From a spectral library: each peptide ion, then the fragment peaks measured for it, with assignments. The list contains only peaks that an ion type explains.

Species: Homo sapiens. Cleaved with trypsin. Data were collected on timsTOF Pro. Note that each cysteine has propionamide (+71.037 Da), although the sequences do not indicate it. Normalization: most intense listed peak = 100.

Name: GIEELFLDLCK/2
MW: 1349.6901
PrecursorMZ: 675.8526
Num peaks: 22
241.080 7 internal EE-H2O
259.092 10 internal EE
300.155 14 b3+
321.162 27 y2+
354.166 7 internal IEE-H2O
372.179 4 internal IEE
376.190 14 internal FLD
401.205 6 a4+
429.197 17 b4+
434.244 16 y3+
503.288 4 internal ELFL
514.285 12 a5+
532.241 5 y4-NH3+
542.281 16 b5+
549.270 63 y4+
581.792 5 y9-H2O++
662.355 80 y5+
689.348 4 b6+
809.423 100 y6+
922.506 33 y7+
1051.549 29 y8+
1180.588 28 y9+
Estimated confidence: secure, 99%